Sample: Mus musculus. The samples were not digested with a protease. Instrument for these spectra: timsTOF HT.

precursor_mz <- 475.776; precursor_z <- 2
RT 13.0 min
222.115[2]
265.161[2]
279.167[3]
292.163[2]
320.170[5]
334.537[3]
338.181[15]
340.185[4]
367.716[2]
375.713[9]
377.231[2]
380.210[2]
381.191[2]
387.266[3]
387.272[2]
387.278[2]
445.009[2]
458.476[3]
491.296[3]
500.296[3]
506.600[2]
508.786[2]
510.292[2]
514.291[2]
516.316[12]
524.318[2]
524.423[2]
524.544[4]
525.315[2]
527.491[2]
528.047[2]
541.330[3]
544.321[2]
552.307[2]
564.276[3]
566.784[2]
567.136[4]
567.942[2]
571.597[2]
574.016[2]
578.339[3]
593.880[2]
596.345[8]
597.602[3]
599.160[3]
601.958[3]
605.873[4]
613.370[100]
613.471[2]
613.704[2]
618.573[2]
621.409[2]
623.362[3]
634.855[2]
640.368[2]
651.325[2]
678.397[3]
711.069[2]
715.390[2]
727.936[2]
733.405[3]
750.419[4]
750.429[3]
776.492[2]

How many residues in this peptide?
8 residues long.

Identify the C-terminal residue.
Arginine (R).

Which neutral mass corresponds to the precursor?
Computed: 949.537 Da. Method: (m/z − 1.00728) × 2.

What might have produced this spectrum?
SLHPELVR
Chance of being right: 99%

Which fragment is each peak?
- 613.370: y5
- 338.181: b3
- 516.316: y4
- 375.713: y6++
- 596.345: y5-NH3
- 320.170: b3-H2O
- 340.185: internal PEL
- 750.429: y6
- 733.405: y6-NH3
- 564.276: b5
- 387.272: y3

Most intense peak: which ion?
The identity of the m/z 613.370 peak is y5: the last 5 residues (PELVR), charge 1+.

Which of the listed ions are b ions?
b3 and b5.

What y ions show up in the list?
y3, y4, y5 and y6.